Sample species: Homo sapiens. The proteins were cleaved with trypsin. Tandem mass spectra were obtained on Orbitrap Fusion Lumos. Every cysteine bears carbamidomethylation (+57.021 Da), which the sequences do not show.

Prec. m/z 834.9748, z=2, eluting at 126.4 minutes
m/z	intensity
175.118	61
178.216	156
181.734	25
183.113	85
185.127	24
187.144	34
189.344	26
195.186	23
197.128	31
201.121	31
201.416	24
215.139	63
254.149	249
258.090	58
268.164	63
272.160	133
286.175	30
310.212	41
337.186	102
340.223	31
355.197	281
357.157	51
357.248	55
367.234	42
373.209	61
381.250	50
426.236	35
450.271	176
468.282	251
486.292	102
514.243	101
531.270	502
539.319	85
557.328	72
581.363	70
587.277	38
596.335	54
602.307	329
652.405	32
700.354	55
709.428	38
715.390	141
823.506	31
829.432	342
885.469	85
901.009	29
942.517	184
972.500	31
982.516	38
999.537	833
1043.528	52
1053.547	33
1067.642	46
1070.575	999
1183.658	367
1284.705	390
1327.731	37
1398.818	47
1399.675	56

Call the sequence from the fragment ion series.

Given a precursor m/z of 834.9748 and a charge of 2+, the neutral mass equals 1667.935 Da.

In the y series, reading runs from the C-terminus and begins at water plus a proton (19.018):
y1 175.118: +156.100 = R
y? 531.270: +356.152 = a gap that this step does not resolve
y? 602.307: +71.037 = A
y? 715.390: +113.083 = L/I
y? 829.432: +114.042 = N
y? 942.517: +113.085 = L/I
y? 999.537: +57.020 = G
y? 1070.575: +71.038 = A
y? 1183.658: +113.083 = L/I
y? 1284.705: +101.047 = T
Step from the final y ion to the whole peptide (MH+): 384.24 = a gap that this step does not resolve

b series, read from the N-terminus, starting from a proton (1.007):
b2 201.121: +200.114 = maybe L/I + S, or T + V; order not shown
b3 272.160: +71.039 = A
b5 486.292: +214.132 = maybe L/I + T; order not shown
b? 1067.642: +581.350 = a gap that this step does not resolve

Across the two ladders, b 272.160 to the complement of y 1284.705: 113.08 = L/I

These steps get as far as <gap 200.114>ALTLAGLNLA<gap 356.152>R, leaving the gaps open. Mass does not tell L from I, so L stands for either.

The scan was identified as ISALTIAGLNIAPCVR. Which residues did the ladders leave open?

Gap 200.114 -> IS (200.116)
Gap 356.152 -> PC[Carbamidomethyl]V (356.152)
The whole peptide comes to 1667.939 Da, against 1667.935 measured.

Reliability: 99%
Peak assignments: [(175.118, "y1"), (531.270, "y4"), (602.307, "y5"), (715.390, "y6"), (829.432, "y7"), (942.517, "y8"), (999.537, "y9"), (1070.575, "y10"), (1183.658, "y11"), (1284.705, "y12"), (201.121, "b2"), (272.160, "b3"), (486.292, "b5"), (1067.642, "b11"), (514.243, "y4-17"), (982.516, "y9-17"), (1053.547, "y10-17"), (183.113, "b2-18"), (254.149, "b3-18"), (367.234, "b4-18"), (468.282, "b5-18"), (581.363, "b6-18"), (652.405, "b7-18"), (709.428, "b8-18"), (185.127, "int. AL"), (187.144, "int. LT-28"), (197.128, "int. LT-18"), (215.139, "int. LT"), (258.090, "int. PC"), (268.164, "int. ALT-18"), (286.175, "int. ALT"), (357.157, "int. PCV"), (373.209, "int. SALT")]